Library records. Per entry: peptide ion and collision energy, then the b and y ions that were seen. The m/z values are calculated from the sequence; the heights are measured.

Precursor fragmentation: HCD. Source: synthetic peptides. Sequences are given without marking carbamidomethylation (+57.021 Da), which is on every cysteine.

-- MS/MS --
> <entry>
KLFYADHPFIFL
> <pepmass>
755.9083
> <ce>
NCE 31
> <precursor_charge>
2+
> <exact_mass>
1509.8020
mass | INTENSITY | Annotation
----- | ----- | -----
132.102 | 4 | y(1)
242.186 | 14 | b(2)
279.170 | 39 | y(2)
389.255 | 9 | b(3)
438.224 | 24 | b(7)(2+)
486.751 | 15 | b(8)(2+)
560.285 | 100 | b(9)(2+)
616.827 | 45 | b(10)(2+)
623.355 | 6 | b(5)
636.376 | 18 | y(5)
690.361 | 13 | b(11)(2+)
738.382 | 13 | b(6)
773.434 | 4 | y(6)
875.441 | 81 | b(7)
959.499 | 8 | y(8)
1119.562 | 16 | b(9)
1122.562 | 12 | y(9)
1232.646 | 15 | b(10)
1269.630 | 24 | y(10)
1382.714 | 9 | y(11)

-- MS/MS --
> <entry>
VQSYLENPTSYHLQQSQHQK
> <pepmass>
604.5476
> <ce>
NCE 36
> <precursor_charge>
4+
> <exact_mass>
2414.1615
mass | INTENSITY | Annotation
----- | ----- | -----
147.113 | 16 | y(1)
228.134 | 81 | b(2)
275.171 | 30 | y(2)
315.166 | 29 | b(3)
412.230 | 41 | y(3)
478.230 | 14 | b(4)
498.765 | 8 | y(8)(2+)
527.930 | 19 | y(13)(3+)
540.289 | 15 | y(4)
567.294 | 40 | y(9)(2+)
591.314 | 11 | b(5)
627.321 | 36 | y(5)
648.826 | 19 | y(10)(2+)
692.342 | 48 | y(11)(2+)
720.356 | 12 | b(6)
742.866 | 42 | y(12)(2+)
755.379 | 30 | y(6)
791.392 | 100 | y(13)(2+)
830.902 | 4 | b(14)(2+)
834.399 | 3 | b(7)
848.414 | 18 | y(14)(2+)
883.438 | 41 | y(7)
894.931 | 4 | b(15)(2+)
912.935 | 8 | y(15)(2+)
996.522 | 47 | y(8)
1133.581 | 25 | y(9)
1296.644 | 7 | y(10)
1383.676 | 6 | y(11)
1484.724 | 4 | y(12)

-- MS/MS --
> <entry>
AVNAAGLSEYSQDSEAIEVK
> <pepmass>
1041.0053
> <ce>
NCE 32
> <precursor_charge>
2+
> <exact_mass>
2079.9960
mass | INTENSITY | Annotation
----- | ----- | -----
147.113 | 16 | y(1)
171.113 | 21 | b(2)
246.181 | 30 | y(2)
285.156 | 88 | b(3)
356.193 | 62 | b(4)
375.224 | 39 | y(3)
427.230 | 33 | b(5)
484.251 | 21 | b(6)
488.308 | 29 | y(4)
553.272 | 4 | y(10)(2+)
559.345 | 40 | y(5)
597.336 | 19 | b(7)
684.367 | 5 | b(8)
688.388 | 12 | y(6)
775.420 | 45 | y(7)
813.410 | 3 | b(9)
890.447 | 24 | y(8)
976.473 | 4 | b(10)
1018.505 | 16 | y(9)
1105.537 | 62 | y(10)
1268.600 | 57 | y(11)
1397.643 | 33 | y(12)
1484.675 | 100 | y(13)
1597.759 | 19 | y(14)
1654.781 | 67 | y(15)
1725.818 | 25 | y(16)
1796.855 | 6 | y(17)

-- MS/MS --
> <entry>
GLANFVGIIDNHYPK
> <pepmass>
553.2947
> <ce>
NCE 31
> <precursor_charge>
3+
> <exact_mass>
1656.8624
mass | INTENSITY | Annotation
----- | ----- | -----
147.113 | 41 | y(1)
171.113 | 100 | b(2)
242.150 | 24 | b(3)
244.166 | 53 | y(2)
407.229 | 29 | y(3)
443.725 | 15 | y(7)(2+)
500.267 | 13 | y(8)(2+)
528.777 | 63 | y(9)(2+)
544.288 | 16 | y(4)
578.311 | 50 | y(10)(2+)
651.846 | 28 | y(11)(2+)
658.331 | 17 | y(5)
708.867 | 23 | y(12)(2+)
744.386 | 44 | y(13)(2+)
773.358 | 25 | y(6)
886.442 | 49 | y(7)
1056.547 | 80 | y(9)
1155.616 | 20 | y(10)